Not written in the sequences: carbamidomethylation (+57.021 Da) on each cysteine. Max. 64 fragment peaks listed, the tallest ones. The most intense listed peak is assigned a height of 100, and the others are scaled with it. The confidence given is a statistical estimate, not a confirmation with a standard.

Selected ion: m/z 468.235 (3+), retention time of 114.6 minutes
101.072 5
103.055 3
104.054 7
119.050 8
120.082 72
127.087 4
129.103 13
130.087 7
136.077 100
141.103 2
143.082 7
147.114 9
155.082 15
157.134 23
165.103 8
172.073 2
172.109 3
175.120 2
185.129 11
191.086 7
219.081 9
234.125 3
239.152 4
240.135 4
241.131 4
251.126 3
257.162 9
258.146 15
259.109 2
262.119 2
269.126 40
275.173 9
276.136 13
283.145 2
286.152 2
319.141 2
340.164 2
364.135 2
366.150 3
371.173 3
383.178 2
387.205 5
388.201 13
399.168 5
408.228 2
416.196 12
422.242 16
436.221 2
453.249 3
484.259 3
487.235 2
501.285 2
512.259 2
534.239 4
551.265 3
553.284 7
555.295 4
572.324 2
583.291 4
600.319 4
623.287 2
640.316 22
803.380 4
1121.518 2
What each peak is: y1 (147.114) | y2 (275.173) | y3 (422.242) | y4 (553.284) | y5 (640.316) | y6 (803.380) | y9 (1121.518) | b2 (185.129) | b5 (453.249) | b6 (600.319) | y1-H2O (129.103) | y1-NH3 (130.087) | y2-H2O (257.162) | y2-NH3 (258.146) | y5-NH3 (623.287) | b5-NH3 (436.221) | b6-NH3 (583.291) | a2 (157.134) | a6 (572.324) | PG-CO internal (127.087) | PG internal (155.082) | GN internal (172.073) | SM-CO internal (191.086) | SM internal (219.081) | NF-CO internal (234.125) | NF internal (262.119) | PGN internal (269.126) | FQ internal (276.136) | GNF internal (319.141) | APGN internal (340.164) | SMF internal (366.150) | PGNF internal (416.196) | imm. Q (101.072) | imm. M (104.054) | imm. F (120.082) | imm. Y (136.077)
What it could be:
#1 LAPGNFYSMFQK (99%)
Modifications: none; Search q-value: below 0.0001; Protein match: Gcf1p (GCF1, Q59QB8); Protein's organism: Candida albicans; Observed mass: 1401.683 Da; Residues the ladder does not order: L1-A2, G4-N5

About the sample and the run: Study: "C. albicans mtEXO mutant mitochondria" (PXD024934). Sample: Candida albicans. Sample conditions: material: isolated mitochondria; extract: FASP trypsin digest. Cleavage enzyme: trypsin. The peptide ions were fragmented by HCD; the mass spectrometer was LTQ Orbitrap Elite.